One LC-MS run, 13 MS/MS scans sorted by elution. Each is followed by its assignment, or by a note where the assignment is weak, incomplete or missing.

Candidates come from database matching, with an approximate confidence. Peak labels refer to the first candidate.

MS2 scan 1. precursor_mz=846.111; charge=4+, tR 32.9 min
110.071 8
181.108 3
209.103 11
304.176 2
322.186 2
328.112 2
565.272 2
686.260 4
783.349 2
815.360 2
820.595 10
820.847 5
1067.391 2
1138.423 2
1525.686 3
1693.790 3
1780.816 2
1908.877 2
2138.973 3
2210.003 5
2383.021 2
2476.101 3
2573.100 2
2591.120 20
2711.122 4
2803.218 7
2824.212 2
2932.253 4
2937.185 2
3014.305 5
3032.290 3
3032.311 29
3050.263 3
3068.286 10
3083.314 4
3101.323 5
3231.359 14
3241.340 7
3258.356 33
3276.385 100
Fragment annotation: no assignments
Rank 1: no peptide assigned

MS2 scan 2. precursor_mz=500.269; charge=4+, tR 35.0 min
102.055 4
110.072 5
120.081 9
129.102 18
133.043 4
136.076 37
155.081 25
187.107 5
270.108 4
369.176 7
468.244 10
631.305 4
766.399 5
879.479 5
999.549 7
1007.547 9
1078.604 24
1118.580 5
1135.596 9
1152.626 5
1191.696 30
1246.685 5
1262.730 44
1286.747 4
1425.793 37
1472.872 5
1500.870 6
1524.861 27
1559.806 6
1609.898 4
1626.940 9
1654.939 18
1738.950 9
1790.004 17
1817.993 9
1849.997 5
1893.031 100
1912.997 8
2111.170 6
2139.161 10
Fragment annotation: no assignments
Rank 1: unidentified

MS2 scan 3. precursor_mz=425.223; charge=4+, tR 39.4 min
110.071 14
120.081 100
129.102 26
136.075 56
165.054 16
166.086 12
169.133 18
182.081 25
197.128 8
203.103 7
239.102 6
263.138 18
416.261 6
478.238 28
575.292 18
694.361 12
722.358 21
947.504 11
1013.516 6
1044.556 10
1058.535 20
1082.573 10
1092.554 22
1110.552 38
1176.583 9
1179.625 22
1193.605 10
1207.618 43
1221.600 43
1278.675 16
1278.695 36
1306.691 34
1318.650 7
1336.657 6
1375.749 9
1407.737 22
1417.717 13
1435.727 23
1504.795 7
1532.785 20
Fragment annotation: no assignments
Rank 1: unassigned

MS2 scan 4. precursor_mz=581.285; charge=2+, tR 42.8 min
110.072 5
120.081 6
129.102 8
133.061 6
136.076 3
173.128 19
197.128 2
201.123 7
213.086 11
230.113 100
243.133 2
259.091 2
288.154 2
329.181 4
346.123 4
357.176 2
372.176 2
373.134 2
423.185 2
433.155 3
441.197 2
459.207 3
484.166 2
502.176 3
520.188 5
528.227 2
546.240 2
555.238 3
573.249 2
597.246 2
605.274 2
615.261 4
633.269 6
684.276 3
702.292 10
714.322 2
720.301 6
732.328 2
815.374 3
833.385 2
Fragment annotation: 133.061 [y_1] | 173.128 [a_2] | 197.128 [VP internal] | 201.123 [b_2] | 213.086 [y_2-NH3] | 230.113 [y_2] | 243.133 [EI internal] | 259.091 [EE internal] | 288.154 [b_3] | 329.181 [y_3] | 346.123 [SEE internal] | 357.176 [b_4-H2O] | 372.176 [EEI internal] | 433.155 [SSEE internal] | 459.207 [SEEI internal] | 573.249 [b_6-H2O] | 702.292 [b_7-H2O] | 720.301 [b_7] | 815.374 [b_8-H2O] | 833.385 [b_8]
Rank 1: SISSSEEIVPN (0.95)

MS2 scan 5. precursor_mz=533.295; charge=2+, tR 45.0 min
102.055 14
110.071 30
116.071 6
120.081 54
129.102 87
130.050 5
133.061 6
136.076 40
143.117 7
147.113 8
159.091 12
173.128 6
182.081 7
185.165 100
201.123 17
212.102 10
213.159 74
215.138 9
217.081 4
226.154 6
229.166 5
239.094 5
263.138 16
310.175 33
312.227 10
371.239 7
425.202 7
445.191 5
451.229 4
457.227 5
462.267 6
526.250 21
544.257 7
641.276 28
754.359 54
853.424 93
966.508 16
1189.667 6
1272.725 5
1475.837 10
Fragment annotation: 129.102 [y_1-H2O] | 136.076 [Y immonium] | 147.113 [y_1] | 185.165 [a_2] | 213.159 [b_2] | 217.081 [DT internal] | 310.175 [y_2] | 312.227 [b_3] | 425.202 [y_3] | 445.191 [LDTD internal] | 526.250 [y_4] | 641.276 [y_5] | 754.359 [y_6] | 853.424 [y_7] | 966.508 [y_8]
Rank 1: VLVLDTDYK (0.99)

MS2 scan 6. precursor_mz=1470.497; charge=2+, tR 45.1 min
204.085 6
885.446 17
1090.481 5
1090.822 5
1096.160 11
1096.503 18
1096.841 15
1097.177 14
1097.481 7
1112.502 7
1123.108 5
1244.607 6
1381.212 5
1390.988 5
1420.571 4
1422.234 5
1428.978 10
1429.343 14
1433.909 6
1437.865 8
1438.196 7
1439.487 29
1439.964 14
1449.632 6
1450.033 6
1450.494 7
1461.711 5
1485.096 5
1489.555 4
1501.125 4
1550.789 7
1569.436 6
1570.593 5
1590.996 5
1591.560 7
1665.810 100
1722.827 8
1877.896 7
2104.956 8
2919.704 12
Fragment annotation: no assignments
Rank 1: no reliable match

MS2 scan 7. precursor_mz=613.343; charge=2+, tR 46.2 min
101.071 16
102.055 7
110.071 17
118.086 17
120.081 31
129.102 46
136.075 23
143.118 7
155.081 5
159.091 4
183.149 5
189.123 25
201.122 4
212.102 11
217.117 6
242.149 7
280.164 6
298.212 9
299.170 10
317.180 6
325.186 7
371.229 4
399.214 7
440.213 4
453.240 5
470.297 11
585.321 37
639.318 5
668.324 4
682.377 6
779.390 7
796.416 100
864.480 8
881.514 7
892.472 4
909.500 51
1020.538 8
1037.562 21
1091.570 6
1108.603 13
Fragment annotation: 101.071 [Q immonium] | 102.055 [E immonium] | 118.086 [y_1] | 189.123 [y_2] | 212.102 [PN internal] | 242.149 [IQ internal] | 299.170 [y_3-H2O] | 317.180 [y_3] | 325.186 [PNI internal] | 371.229 [b_3] | 440.213 [DPNI internal] | 470.297 [b_4] | 585.321 [b_5] | 682.377 [b_6] | 779.390 [b_7-NH3] | 796.416 [b_7] | 892.472 [b_8-NH3] | 909.500 [b_8] | 1020.538 [b_9-NH3] | 1037.562 [b_9] | 1091.570 [b_10-NH3] | 1108.603 [b_10]
Rank 1: KLEVDPNIQAV (0.99)

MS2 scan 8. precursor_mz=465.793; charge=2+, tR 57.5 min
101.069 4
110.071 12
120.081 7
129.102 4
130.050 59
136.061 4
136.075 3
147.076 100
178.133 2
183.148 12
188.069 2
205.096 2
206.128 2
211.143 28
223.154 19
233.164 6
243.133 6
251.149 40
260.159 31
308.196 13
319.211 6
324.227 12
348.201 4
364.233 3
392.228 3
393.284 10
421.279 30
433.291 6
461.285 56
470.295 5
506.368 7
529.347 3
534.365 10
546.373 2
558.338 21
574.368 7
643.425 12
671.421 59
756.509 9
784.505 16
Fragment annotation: 101.069 [Q immonium] | 110.071 [H immonium] | 130.050 [y_1-NH3] | 147.076 [y_1] | 183.148 [LP-CO internal] | 211.143 [LP internal] | 223.154 [a_2] | 243.133 [y_2-NH3] | 251.149 [b_2] | 260.159 [y_2] | 308.196 [PLP internal] | 324.227 [LPL internal] | 348.201 [b_3] | 421.279 [LPLP internal] | 433.291 [a_4] | 461.285 [b_4] | 470.295 [y_4] | 534.365 [PLPLL internal] | 558.338 [b_5] | 643.425 [a_6] | 671.421 [b_6] | 756.509 [a_7] | 784.505 [b_7]
Rank 1: HLPLPLLQ (0.90)

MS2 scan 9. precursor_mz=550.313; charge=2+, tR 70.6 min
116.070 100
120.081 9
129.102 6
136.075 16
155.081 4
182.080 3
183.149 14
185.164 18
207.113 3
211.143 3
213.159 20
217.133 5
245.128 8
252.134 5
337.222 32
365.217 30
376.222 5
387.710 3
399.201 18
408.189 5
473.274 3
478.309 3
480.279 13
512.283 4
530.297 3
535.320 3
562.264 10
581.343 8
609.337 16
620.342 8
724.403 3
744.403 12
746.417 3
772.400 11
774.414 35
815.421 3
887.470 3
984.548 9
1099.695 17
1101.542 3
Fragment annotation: 116.070 [y_1] | 120.081 [F immonium] | 136.075 [Y immonium] | 155.081 [PG internal] | 185.164 [a_2] | 211.143 [y_2-H2O] | 213.159 [b_2] | 217.133 [PF-CO internal] | 245.128 [PF internal] | 252.134 [PGP internal] | 365.217 [y_4-H2O] | 376.222 [b_3] | 399.201 [PFPG internal] | 408.189 [YPF internal] | 473.274 [b_4] | 480.279 [y_5] | 609.337 [PFPGPI internal] | 620.342 [b_5] | 724.403 [y_7] | 746.417 [a_7] | 774.414 [b_7] | 887.470 [y_8] | 984.548 [b_9]
Rank 1: LVYPFPGPIP (0.95)

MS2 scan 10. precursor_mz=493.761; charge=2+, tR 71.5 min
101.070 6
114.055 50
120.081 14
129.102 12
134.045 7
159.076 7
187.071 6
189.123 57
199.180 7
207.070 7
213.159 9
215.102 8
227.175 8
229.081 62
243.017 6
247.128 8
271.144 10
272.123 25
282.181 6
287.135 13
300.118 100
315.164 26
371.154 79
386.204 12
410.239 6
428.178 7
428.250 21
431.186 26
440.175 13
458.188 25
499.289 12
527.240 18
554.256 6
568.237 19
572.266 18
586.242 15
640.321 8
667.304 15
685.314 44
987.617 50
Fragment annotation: 101.070 [Q immonium] | 114.055 [b_1] | 159.076 [AS internal] | 187.071 [DA internal] | 189.123 [y_2] | 199.180 [LL-CO internal] | 213.159 [VL internal] | 227.175 [LL internal] | 229.081 [b_2] | 272.123 [a_3] | 287.135 [ASQ internal] | 300.118 [b_3] | 315.164 [SQV internal] | 371.154 [b_4] | 386.204 [ASQV internal] | 428.250 [SQVL internal] | 440.175 [b_5-H2O] | 458.188 [b_5] | 568.237 [b_6-H2O] | 586.242 [b_6] | 667.304 [b_7-H2O] | 685.314 [b_7]
Rank 1: [+42.0106]-ADAASQVLLG (0.99)

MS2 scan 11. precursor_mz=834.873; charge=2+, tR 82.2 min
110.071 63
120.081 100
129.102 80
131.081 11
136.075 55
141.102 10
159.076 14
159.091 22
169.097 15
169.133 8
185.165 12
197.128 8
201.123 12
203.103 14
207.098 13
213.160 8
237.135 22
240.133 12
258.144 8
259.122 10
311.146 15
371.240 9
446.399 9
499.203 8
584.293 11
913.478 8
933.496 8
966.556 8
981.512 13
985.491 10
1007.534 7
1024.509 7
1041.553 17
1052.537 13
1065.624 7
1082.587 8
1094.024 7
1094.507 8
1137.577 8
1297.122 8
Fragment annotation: no assignments
Rank 1: unknown

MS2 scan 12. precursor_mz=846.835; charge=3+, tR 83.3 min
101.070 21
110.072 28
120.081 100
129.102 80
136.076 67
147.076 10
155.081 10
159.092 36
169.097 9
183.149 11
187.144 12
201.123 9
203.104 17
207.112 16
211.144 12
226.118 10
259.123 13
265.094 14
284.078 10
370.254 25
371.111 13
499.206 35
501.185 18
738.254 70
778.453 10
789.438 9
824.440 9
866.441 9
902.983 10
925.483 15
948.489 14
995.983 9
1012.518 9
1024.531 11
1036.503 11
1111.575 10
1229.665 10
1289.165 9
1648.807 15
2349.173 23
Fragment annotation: no assignments
Rank 1: no reliable match

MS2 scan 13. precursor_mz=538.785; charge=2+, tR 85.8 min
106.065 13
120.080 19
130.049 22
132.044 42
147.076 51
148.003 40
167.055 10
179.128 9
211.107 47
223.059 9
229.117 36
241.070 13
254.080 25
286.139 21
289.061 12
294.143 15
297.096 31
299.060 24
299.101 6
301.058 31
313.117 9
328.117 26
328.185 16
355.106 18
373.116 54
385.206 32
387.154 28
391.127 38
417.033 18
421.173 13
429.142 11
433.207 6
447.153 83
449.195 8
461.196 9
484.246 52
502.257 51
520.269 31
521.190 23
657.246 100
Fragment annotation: 120.080 [F immonium] | 130.049 [b_1] | 147.076 [y_1] | 211.107 [b_2-H2O] | 229.117 [b_2] | 286.139 [GID internal] | 294.143 [y_2] | 328.185 [b_3] | 385.206 [b_4] | 433.207 [DLGF internal]
Rank 1: [+42.0106]-SVVGIDLGFQ (0.90)

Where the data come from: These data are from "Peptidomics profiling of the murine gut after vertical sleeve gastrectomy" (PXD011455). The sample originates from Mus musculus. Conditions of this sample: extract: 80% acetonitrile supernatant, HLB solid phase extraction, reduced and alkylated peptides. The spectra come from peptides that were not subjected to protease digestion. Run on Q Exactive.